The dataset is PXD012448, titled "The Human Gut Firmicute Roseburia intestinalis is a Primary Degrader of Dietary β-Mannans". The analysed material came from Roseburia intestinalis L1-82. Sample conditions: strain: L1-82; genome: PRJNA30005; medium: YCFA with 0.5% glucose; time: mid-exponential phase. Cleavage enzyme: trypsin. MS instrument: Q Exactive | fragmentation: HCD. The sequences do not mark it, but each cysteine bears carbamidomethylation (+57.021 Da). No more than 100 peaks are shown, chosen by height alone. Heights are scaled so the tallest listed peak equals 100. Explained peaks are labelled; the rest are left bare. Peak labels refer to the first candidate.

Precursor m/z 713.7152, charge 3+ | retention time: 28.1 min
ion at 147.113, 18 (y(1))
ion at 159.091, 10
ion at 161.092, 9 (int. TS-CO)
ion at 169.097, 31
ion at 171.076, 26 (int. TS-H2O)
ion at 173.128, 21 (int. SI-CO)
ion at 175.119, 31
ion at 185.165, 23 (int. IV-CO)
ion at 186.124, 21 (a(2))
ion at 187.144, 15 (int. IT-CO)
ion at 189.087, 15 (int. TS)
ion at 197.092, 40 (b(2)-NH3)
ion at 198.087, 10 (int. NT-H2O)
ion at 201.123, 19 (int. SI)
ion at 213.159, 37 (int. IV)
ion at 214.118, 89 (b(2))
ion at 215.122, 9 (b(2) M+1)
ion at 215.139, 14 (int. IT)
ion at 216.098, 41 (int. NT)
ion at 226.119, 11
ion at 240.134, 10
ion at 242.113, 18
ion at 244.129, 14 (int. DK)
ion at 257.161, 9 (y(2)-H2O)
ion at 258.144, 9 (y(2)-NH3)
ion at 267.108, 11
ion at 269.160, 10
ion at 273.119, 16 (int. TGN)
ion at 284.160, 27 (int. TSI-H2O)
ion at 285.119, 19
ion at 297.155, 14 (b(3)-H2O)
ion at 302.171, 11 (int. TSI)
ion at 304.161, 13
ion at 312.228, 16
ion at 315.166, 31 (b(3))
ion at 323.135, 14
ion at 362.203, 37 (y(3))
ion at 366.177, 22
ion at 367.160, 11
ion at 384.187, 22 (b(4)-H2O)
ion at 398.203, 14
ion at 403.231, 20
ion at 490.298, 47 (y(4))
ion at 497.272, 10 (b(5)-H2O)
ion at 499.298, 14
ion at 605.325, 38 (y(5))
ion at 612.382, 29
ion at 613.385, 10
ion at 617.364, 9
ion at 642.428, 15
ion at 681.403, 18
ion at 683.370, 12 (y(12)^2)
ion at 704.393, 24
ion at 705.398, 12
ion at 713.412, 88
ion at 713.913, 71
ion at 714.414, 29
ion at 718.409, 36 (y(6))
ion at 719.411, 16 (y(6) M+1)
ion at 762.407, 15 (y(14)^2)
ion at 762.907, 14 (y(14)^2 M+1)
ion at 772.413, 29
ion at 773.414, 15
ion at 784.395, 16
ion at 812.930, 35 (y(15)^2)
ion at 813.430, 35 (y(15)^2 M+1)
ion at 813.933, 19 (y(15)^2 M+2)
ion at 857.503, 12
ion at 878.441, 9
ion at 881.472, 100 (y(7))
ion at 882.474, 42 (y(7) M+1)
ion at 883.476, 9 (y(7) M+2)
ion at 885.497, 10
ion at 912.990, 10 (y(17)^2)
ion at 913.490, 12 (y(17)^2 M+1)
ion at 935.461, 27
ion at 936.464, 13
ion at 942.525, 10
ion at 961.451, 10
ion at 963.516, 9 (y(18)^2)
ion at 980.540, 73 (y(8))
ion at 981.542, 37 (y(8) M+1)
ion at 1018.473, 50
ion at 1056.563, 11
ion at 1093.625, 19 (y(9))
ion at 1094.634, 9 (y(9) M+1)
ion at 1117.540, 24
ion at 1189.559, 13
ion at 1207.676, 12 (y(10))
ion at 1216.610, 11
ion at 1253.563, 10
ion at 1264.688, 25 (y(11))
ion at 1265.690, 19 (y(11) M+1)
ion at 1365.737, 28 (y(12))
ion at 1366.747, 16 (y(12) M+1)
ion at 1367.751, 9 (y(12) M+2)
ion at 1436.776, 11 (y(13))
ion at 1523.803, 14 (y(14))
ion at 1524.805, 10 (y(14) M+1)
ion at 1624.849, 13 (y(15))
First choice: VNTSITSATGNIVYLDKSQK (firm)
Theoretical neutral mass: 2138.1219 Da; Precursor mass error: +0.9 ppm; Explained intensity: 61%; Bonds covered: 16 of 19